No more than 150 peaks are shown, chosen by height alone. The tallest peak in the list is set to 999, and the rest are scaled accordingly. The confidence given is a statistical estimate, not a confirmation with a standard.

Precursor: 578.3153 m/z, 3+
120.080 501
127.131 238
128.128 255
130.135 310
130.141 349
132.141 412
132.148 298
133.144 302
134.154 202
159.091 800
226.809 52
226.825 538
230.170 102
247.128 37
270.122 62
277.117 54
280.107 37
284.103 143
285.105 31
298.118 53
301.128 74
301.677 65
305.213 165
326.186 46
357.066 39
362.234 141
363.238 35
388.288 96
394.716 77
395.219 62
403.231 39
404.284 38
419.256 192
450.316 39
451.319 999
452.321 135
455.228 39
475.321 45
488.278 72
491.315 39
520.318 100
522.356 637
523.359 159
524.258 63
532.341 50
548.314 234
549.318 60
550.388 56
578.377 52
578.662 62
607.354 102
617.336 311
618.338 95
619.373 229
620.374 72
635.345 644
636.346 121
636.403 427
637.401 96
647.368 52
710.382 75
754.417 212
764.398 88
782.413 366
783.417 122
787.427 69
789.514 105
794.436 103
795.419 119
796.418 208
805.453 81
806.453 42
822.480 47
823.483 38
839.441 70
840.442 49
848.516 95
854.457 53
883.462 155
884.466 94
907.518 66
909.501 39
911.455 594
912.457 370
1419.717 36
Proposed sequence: [TMTpro]-GWSFEWNAK[TMTpro]
Conf.: 99%
Calculated mass: 1731.9230 Da | Mass error: +0.6 ppm | Source protein: Uncharacterized protein (Bd2455, Q6MKE3) | Measured neutral mass: 1731.924 Da | Order taken from the database: none
Assigned peaks: y1 +K[TMTpro] = 451.32; y2 +A = 522.36; y3 +N = 636.40; y4 +W = 822.48; b1 +[TMTpro]-G = 362.23; b2 +W = 548.31; b3 +S = 635.35; b4 +F = 782.41; b5 +E = 911.46; y3-NH3 = 619.37; y4-NH3 = 805.45; y4-NH3++ = 403.23; b3-H2O = 617.34; b4-H2O = 764.40; a2 = 520.32; a3 = 607.35; a4 = 754.42; a5 = 883.46; int(FE) = 277.12; int(WN) = 301.13; immonium F = 120.08; immonium W = 159.09; tag ion = 305.21; tag reporter = 127.13; tag reporter = 128.13; tag reporter = 130.14; tag reporter = 130.14; tag reporter = 132.14; tag reporter = 132.15; tag reporter = 133.14; tag reporter = 134.15; b1 iso1 = 363.24; y1 iso1 = 452.32; y2 iso1 = 523.36; b2 iso1 = 549.32; b3-H2O iso1 = 618.34; y3-NH3 iso1 = 620.37; b3 iso1 = 636.35; y3 iso1 = 637.40; b4 iso1 = 783.42; y4-NH3 iso1 = 806.45; y4 iso1 = 823.48; a5 iso1 = 884.47; b5 iso1 = 912.46

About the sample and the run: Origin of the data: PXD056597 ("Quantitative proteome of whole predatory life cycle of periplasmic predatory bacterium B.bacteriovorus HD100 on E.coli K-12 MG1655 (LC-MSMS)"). The analysed material came from Bdellovibrio bacteriovorus HD100. The sample: strain: HD100 and K-12 MG1655; material: cell pellet; genotype: wild type; medium: Ca/HEPES buffer. Digestion was done with trypsin. Analysis was carried out on Orbitrap Fusion Lumos.